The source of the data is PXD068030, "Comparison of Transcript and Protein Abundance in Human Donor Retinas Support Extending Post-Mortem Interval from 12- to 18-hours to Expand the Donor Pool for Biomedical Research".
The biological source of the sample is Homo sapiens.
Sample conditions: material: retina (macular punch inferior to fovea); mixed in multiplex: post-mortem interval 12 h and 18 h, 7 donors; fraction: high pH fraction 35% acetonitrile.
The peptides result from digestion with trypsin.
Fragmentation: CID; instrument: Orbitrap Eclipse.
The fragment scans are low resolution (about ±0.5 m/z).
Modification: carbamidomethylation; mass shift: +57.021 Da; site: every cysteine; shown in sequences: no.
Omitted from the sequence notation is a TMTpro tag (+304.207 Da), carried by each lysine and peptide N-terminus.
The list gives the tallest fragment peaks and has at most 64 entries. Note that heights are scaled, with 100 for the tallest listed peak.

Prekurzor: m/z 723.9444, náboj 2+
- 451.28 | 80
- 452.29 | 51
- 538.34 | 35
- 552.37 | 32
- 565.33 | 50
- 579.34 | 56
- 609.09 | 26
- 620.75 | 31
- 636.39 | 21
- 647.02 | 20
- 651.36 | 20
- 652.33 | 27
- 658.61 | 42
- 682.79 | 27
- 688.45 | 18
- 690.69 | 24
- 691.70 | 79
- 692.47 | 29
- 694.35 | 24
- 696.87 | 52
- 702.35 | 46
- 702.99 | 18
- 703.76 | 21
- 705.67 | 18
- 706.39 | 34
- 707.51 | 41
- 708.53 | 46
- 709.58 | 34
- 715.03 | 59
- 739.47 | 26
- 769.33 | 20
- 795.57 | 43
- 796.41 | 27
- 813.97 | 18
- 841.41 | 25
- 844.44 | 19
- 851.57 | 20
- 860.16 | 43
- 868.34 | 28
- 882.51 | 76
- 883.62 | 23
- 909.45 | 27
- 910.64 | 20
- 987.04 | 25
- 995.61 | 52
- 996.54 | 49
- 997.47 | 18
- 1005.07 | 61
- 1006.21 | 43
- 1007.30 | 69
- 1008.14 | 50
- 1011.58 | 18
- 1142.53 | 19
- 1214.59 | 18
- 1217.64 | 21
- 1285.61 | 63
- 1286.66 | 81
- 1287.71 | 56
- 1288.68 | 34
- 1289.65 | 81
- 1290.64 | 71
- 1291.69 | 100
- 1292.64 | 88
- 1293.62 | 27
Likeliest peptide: FISSGLSK [0.99]
Calculated monoisotopic mass: 1445.8739 Da | Precursor error: +0.2 ppm | Explained intensity: 23% | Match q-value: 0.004 | Protein match: Aconitate hydratase, mitochondrial (ACO2, Q99798) | Location: 110-117 | Protein's organism: Homo sapiens
Annotation:
- 451.28 | 80 "y1"
- 452.29 | 51 "?"
- 538.34 | 35 "y2"
- 552.37 | 32 "?"
- 565.33 | 50 "b2"
- 579.34 | 56 "?"
- 609.09 | 26 "?"
- 620.75 | 31 "?"
- 636.39 | 21 "?"
- 647.02 | 20 "?"
- 651.36 | 20 "y3"
- 652.33 | 27 "b3"
- 658.61 | 42 "?"
- 682.79 | 27 "?"
- 688.45 | 18 "?"
- 690.69 | 24 "?"
- 691.70 | 79 "?"
- 692.47 | 29 "?"
- 694.35 | 24 "?"
- 696.87 | 52 "?"
- 702.35 | 46 "?"
- 702.99 | 18 "?"
- 703.76 | 21 "?"
- 705.67 | 18 "?"
- 706.39 | 34 "?"
- 707.51 | 41 "?"
- 708.53 | 46 "y4"
- 709.58 | 34 "?"
- 715.03 | 59 "p-H2O++"
- 739.47 | 26 "b4"
- 769.33 | 20 "?"
- 795.57 | 43 "y5"
- 796.41 | 27 "?"
- 813.97 | 18 "?"
- 841.41 | 25 "?"
- 844.44 | 19 "?"
- 851.57 | 20 "?"
- 860.16 | 43 "?"
- 868.34 | 28 "?"
- 882.51 | 76 "y6"
- 883.62 | 23 "y6 isotope"
- 909.45 | 27 "b6"
- 910.64 | 20 "b6 isotope"
- 987.04 | 25 "?"
- 995.61 | 52 "y7"
- 996.54 | 49 "?"
- 997.47 | 18 "?"
- 1005.07 | 61 "?"
- 1006.21 | 43 "?"
- 1007.30 | 69 "?"
- 1008.14 | 50 "?"
- 1011.58 | 18 "?"
- 1142.53 | 19 "?"
- 1214.59 | 18 "?"
- 1217.64 | 21 "?"
- 1285.61 | 63 "?"
- 1286.66 | 81 "?"
- 1287.71 | 56 "?"
- 1288.68 | 34 "?"
- 1289.65 | 81 "?"
- 1290.64 | 71 "?"
- 1291.69 | 100 "?"
- 1292.64 | 88 "?"
- 1293.62 | 27 "?"